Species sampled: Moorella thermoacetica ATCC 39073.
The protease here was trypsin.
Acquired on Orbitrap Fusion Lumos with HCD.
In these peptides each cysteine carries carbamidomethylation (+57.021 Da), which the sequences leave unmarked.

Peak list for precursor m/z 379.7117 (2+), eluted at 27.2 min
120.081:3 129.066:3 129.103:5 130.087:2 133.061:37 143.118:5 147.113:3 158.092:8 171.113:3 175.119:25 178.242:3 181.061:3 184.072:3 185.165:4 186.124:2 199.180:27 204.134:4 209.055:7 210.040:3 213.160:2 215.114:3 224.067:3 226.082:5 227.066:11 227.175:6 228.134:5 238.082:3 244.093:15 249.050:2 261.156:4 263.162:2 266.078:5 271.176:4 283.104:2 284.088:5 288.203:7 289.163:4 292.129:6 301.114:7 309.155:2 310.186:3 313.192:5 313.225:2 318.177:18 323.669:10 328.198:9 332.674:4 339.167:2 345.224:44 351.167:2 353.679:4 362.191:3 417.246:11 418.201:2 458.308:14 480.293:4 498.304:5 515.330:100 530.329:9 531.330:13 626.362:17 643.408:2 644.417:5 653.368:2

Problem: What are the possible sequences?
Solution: DQGLGLR (confidence 99%)

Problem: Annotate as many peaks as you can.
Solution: internal GL-CO = 143.12 | y1-NH3 = 158.09 | internal GL = 171.11 | y1 = 175.12 | b2-H2O = 226.08 | b2-NH3 = 227.07 | internal GLG = 228.13 | b2 = 244.09 | y2-NH3 = 271.18 | b3-H2O = 283.10 | b3-NH3 = 284.09 | y2 = 288.20 | b3 = 301.11 | y3-NH3 = 328.20 | y3 = 345.22 | y4 = 458.31 | y5-NH3 = 498.30 | y5 = 515.33 | y6-NH3 = 626.36
Further peaks fit a co-eluting peptide: IIIVGGGK [z=2] - y1 = 147.11 | y2 = 204.13 | b2 = 227.18 | y3 = 261.16 | y4 = 318.18 | y5 = 417.25 | y6 = 530.33